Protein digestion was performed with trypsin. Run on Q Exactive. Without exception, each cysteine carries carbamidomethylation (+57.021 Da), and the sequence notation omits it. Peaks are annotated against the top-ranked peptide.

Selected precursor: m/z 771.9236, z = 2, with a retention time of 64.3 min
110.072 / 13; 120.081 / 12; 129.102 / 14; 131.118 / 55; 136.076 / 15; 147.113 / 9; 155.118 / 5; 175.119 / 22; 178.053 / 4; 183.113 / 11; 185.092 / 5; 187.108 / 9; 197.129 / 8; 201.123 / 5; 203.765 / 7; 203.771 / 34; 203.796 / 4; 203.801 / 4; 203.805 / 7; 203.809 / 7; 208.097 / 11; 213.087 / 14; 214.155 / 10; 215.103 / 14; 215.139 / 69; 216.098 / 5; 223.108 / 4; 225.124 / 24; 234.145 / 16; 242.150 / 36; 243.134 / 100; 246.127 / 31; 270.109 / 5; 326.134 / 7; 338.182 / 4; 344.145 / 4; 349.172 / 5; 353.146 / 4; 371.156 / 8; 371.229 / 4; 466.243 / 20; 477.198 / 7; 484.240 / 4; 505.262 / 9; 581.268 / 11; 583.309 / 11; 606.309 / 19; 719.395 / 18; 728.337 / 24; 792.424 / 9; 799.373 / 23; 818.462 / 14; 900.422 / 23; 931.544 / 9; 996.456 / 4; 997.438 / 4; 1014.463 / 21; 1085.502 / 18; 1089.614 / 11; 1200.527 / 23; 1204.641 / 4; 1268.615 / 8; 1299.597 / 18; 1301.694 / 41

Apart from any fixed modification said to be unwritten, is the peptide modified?
None.

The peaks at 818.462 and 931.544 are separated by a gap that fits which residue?
The interval measures 113.082 and matches leucine or isoleucine (L/I), residue mass 113.084.

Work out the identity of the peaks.
y1: 147.113
y2: 234.145
y3: 349.172
y5: 505.262
y6: 606.309
y7: 719.395
y8: 818.462
y9: 931.544
y11: 1089.614
y12: 1204.641
y13: 1301.694
b2: 242.150
y1-H2O: 129.102
b2-NH3: 225.124
a2: 214.155
PDG internal: 270.109
PDGT internal: 371.156
GTLV internal: 371.229
PDGTL internal: 484.240
PDGTLV internal: 583.309

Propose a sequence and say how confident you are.
LQPDGTLVITGVDSK (confidence 99%)

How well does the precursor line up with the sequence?
The m/z calculates to 771.9223, so the error is +1.7 ppm.

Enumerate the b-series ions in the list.
b2.

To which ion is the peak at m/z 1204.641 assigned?
The ion y12 gives the peak at m/z 1204.641; it corresponds to the last 12 residues (DGTLVITGVDSK), charge 1+.

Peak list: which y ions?
y1, y2, y3, y5, y6, y7, y8, y9, y11, y12 and y13.